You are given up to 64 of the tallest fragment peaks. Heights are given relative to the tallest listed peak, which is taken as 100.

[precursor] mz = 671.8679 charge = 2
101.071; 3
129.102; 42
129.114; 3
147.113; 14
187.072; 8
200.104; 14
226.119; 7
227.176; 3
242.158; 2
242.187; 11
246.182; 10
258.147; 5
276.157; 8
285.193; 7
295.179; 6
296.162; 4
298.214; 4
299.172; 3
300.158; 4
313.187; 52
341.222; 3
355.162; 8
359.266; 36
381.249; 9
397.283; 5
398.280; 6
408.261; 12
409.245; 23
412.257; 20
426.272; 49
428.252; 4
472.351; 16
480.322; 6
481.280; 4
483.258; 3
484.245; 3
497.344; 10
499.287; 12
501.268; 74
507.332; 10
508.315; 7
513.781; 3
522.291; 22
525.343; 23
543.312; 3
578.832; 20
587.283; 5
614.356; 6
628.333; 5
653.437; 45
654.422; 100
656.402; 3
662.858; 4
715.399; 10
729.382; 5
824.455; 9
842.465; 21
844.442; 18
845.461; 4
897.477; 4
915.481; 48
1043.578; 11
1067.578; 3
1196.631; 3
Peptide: GELKAETIPQEK (0.99)
Modified residues: none
Precursor error: +5.4 ppm
Matched intensity: 42%
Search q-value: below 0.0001
Taxon: Methanococcus maripaludis
Residues whose order the peaks leave open: G1-E2, P9-Q10
Fragment ions: 501.27 y4, 915.48 y8, 129.10 y1-H2O, 522.29 y9²⁺, 842.47 b8, 578.83 y10²⁺, 844.44 y7, 147.11 y1, 499.29 b5, 1043.58 y9, 715.40 y6, 824.46 b8-H2O, 187.07 b2, 276.16 y2, 355.16 internal-PQE, 614.36 y5, 628.33 b6, 258.15 y2-H2O, 729.38 b7, 662.86 precursor-H2O²⁺, 481.28 b5-H2O, 300.16 b3, 428.25 b4, 897.48 y8-H2O, 1067.58 b10, 1196.63 b11, 513.78 y9-NH3²⁺, 484.25 y4-NH3, 483.26 y4-H2O, 101.07 immonium Q

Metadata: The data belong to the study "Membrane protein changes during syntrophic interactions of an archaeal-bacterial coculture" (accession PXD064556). The study's record names Nitratidesulfovibrio vulgaris str. Hildenborough and Methanococcus maripaludis S2. Sample conditions: treatment: monoculture; material: whole cells; medium: CCMA medium, anaerobic, 37 °C; time: stationary phase. Digested with trypsin. How were the spectra acquired? On Orbitrap Exploris 480, using HCD.